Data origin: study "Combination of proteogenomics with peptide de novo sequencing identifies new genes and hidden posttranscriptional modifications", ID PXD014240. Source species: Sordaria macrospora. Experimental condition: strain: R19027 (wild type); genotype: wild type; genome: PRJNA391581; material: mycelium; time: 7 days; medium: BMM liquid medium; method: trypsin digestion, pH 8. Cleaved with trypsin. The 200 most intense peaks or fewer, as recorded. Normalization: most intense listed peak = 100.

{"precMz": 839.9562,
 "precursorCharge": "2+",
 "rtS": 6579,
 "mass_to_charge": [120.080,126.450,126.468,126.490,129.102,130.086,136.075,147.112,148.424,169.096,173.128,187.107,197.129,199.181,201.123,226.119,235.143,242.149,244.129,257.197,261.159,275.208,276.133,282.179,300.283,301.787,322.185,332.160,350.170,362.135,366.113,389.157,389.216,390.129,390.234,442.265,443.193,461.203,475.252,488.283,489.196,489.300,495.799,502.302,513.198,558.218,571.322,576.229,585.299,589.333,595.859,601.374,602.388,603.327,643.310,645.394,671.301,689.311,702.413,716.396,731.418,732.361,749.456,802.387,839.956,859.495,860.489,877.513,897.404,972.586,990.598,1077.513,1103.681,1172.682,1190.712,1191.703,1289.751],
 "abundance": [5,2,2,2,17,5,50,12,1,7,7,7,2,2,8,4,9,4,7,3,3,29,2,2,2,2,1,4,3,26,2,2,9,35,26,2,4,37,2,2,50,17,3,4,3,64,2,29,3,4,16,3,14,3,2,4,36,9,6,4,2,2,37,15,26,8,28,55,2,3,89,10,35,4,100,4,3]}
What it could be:
1. [Gln->pyro-Glu]-QDYVSLIQFLVDKK (confident, 99%)
Molecular formula: C79H123N17O23
Monoisotopic mass: 1677.8978 Da
Error: +0.0 ppm
Backbone bonds with an ion: 11 of 13
Source protein: Enoyl reductase (ER) domain-containing protein (SMACR_03687, A0A8S8ZW66)
Position in protein: 304-317
Ion assignments: 120.080 -> imm(F), 129.102 -> y1-H2O+, 130.086 -> y1-NH3+, 136.075 -> imm(Y), 147.112 -> y1+, 169.096 -> int VS-H2O, 173.128 -> int SL-CO, 187.107 -> int VS, 201.123 -> int SL, 242.149 -> int IQ, 244.129 -> int DK, 257.197 -> y2-H2O+, 261.159 -> int FL, 275.208 -> y2+, 276.133 -> int QF, 332.160 -> int YVS-H2O, 350.170 -> int YVS, 362.135 -> a3+, 389.216 -> int IQF, 390.129 -> b3+, 390.234 -> y3+, 442.265 -> int SLIQ, 461.203 -> a4+, 475.252 -> int FLVD, 488.283 -> int QFLV, 489.196 -> b4+, 489.300 -> y4+, 495.799 -> y8++, 502.302 -> int LIQF, 558.218 -> b5-H2O+, 576.229 -> b5+, 595.859 -> y10++, 602.388 -> y5+, 645.394 -> y11++, 671.301 -> b6-H2O+, 689.311 -> b6+, 749.456 -> y6+, 802.387 -> b7+, 839.956 -> precursor++, 859.495 -> y7-H2O+, 860.489 -> y7-NH3+, 877.513 -> y7+, 972.586 -> y8-H2O+, 990.598 -> y8+, 1077.513 -> b9+, 1103.681 -> y9+, 1190.712 -> y10+